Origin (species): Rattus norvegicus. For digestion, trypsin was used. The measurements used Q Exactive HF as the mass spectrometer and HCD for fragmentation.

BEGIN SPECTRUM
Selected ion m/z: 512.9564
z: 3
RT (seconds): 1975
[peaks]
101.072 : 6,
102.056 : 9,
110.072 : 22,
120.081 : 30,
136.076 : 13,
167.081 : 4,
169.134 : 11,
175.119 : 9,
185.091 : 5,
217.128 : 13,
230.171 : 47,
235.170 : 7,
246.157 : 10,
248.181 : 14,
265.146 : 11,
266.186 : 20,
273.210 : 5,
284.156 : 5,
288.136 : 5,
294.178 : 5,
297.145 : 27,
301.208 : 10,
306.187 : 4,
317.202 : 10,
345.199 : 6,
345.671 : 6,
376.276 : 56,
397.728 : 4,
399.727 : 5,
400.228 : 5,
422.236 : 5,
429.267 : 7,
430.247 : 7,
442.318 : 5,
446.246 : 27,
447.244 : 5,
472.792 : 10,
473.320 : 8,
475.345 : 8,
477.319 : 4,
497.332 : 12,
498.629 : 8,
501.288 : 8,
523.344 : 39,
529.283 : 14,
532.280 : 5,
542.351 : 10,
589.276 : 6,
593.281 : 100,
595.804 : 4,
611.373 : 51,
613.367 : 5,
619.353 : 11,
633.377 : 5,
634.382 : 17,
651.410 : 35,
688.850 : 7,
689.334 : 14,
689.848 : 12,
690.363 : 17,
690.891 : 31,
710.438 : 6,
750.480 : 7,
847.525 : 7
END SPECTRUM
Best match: [TMT6plex]-SEM[Oxidation]PPVQFK[TMT6plex] [99%]
Calculated mass: 1535.8423 Da; Error: +3.3 ppm; Backbone bonds with an ion: 8 of 8; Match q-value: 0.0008; Protein match: Rap1 GTPase-GDP dissociation stimulator 1 (Rap1gds1, A0A0G2K1D2); Position in protein: 413-421; Precursor neutral mass: 1535.847 Da; Order taken from the database: none
Ion assignments: 593.281 b3, 376.276 y1, 230.171 whole tag, 523.344 y2, 651.410 y3, 120.081 Imm-F, 446.246 b2, 634.382 y3-NH3, 529.283 b3-CH4SO, 472.792 y6++, 317.202 b1, 102.056 Imm-E, 750.480 y4, 847.525 y5, 101.072 Imm-Q